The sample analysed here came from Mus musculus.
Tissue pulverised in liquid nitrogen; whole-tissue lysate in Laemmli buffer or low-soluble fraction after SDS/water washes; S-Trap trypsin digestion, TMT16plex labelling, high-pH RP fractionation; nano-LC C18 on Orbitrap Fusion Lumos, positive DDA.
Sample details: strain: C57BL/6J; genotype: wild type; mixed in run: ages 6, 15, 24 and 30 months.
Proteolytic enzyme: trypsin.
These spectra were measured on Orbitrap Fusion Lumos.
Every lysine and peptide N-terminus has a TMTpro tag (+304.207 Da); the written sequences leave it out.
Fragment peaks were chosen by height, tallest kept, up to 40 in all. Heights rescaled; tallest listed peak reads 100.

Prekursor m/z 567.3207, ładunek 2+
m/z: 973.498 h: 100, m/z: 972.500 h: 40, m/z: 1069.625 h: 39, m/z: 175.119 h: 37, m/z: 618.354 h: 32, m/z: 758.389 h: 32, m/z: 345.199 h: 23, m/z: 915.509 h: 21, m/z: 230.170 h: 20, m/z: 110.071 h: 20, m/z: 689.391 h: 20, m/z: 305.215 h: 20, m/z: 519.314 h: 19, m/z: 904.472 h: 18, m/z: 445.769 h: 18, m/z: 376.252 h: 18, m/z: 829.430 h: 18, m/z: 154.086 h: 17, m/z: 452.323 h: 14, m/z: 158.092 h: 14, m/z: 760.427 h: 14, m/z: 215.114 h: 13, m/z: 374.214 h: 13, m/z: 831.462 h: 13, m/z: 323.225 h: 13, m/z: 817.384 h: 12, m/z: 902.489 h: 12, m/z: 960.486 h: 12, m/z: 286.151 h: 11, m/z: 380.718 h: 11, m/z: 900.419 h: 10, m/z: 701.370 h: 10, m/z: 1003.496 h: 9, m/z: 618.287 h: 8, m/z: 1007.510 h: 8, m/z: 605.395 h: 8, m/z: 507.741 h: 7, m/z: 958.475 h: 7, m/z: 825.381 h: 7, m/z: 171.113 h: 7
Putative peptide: AGGGAAAAAGR - very high
Modifications: only the fixed ones | Formula: C40[13C]7H81N15[15N]2O15 | Mass error: -0.5 ppm | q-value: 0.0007 | Specificity: one end was not made by the enzyme | Order taken from the database: G3-A5, A9-G10
Peak labels: [(158.092, "y_1-NH3"), (175.119, "y_1"), (215.114, "y_2-NH3"), (286.151, "y_3-NH3"), (305.215, "cleaved tag"), (374.214, "y_4"), (376.252, "b_1"), (618.354, "b_5"), (689.391, "b_6"), (701.370, "y_9"), (758.389, "y_10"), (760.427, "b_7"), (831.462, "b_8")]